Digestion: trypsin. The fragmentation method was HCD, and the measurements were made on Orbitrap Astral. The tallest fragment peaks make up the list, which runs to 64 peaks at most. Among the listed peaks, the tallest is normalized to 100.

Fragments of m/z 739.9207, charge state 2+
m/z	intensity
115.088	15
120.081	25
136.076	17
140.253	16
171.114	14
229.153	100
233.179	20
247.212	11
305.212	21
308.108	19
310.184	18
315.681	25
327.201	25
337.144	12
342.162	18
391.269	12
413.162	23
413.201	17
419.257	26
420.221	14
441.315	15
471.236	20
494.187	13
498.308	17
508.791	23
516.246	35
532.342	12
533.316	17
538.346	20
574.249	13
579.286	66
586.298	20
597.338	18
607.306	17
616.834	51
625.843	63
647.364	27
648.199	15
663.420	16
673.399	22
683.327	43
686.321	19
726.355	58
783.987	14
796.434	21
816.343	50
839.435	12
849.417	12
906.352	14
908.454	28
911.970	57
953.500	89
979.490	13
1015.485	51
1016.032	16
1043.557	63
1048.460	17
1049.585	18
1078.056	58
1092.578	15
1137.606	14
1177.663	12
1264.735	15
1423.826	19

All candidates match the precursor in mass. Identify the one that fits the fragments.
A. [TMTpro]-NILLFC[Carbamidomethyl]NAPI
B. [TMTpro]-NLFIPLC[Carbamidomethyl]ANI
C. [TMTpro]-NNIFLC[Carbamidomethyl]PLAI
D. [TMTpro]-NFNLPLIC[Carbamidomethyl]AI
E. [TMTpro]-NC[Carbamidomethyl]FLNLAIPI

Choose E, [TMTpro]-NC[Carbamidomethyl]FLNLAIPI.

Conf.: near certain
Explained peaks: 120.08 immonium F; 229.15 y2; 305.21 cleaved tag; 391.27 a1; 419.26 b1; 579.29 b2; 726.36 b3; 839.44 b4; 953.50 b5; 1043.56 y9-NH3; 1137.61 b7